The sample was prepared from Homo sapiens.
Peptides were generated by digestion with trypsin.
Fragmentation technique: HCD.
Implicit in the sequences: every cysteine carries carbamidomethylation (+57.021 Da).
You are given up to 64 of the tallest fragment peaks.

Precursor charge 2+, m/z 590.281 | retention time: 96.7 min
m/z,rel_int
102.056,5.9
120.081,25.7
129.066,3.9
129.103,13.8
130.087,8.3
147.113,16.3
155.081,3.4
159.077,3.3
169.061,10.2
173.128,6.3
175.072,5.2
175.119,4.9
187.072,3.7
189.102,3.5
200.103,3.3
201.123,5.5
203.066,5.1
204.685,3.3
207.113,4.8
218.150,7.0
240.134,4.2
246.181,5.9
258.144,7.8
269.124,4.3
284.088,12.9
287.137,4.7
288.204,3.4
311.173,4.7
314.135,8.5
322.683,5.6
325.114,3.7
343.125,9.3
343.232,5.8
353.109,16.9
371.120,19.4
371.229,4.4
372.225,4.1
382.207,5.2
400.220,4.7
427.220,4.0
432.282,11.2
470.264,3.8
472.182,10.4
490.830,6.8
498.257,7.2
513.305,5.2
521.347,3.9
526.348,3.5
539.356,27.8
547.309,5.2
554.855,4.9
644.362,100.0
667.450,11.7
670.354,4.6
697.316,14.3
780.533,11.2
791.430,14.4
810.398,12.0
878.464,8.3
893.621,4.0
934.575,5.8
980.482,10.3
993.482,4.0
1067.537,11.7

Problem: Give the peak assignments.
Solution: 102.056 [a1+]; 120.081 [F immonium]; 129.103 [y1-H2O+]; 130.087 [y1-NH3+]; 147.113 [y1+]; 159.077 [a2+]; 169.061 [b2-H2O+]; 175.072 [internal DS-CO]; 187.072 [b2+]; 201.123 [y2-NH3+]; 203.066 [internal DS]; 218.150 [y2+]; 284.088 [b3-H2O+]; 314.135 [internal PDT]; 322.683 [y6++]; 371.120 [b4-H2O+]; 427.220 [internal PDTL]; 432.282 [y4+]; 498.257 [internal PDTLA]; 547.309 [y5+]; 644.362 [y6+]; 791.430 [y7+]; 878.464 [y8+]; 993.482 [y9+]

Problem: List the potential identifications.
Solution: EGDSFPDTLAK [99%]
Likely interfering peptide: ISGLIYEETR (2+, m/z 590.81): 175.119 [y1+]; 258.144 [b3+]; 371.229 [b4+]; 697.316 [y5+]; 810.398 [y6+]; 1067.537 [y9+]